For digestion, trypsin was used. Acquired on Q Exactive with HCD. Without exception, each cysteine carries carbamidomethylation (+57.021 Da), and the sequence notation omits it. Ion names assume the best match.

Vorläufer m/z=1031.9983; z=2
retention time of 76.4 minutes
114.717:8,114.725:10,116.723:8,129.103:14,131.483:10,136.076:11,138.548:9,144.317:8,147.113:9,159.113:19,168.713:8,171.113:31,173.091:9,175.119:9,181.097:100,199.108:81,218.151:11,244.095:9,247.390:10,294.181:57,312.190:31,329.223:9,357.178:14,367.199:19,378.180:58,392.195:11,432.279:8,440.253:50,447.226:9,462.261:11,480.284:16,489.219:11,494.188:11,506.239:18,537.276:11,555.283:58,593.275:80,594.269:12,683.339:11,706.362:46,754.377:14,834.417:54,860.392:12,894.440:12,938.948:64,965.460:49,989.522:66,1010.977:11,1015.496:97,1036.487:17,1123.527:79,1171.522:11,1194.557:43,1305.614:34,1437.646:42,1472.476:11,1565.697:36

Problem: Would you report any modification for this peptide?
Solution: Yes - oxidation on M13.

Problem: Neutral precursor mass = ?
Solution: M = (m/z − 1.00728) × 2 = 2061.982 Da.

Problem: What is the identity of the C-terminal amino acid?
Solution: Lysine [K].

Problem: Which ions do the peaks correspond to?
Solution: y1 +K = 147.113; y2 +A = 218.151; y3 +C = 378.180; y4 +Q = 506.239; y5 +S = 593.275; y6 +L = 706.362; y7 +Q = 834.417; y10 +AAM(ox) = 1123.527; y11 +A = 1194.557; y13 +DQ = 1437.646; b5 = 440.253; y1-H2O = 129.103; y4-NH3 = 489.219; y12-NH3 = 1305.614

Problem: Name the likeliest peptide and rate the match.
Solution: AAVPTVSDQAAAM(ox)QLSQCAK, 98%

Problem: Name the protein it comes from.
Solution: Talin-2 (TLN2, Q9Y4G6), residues 1008 to 1027.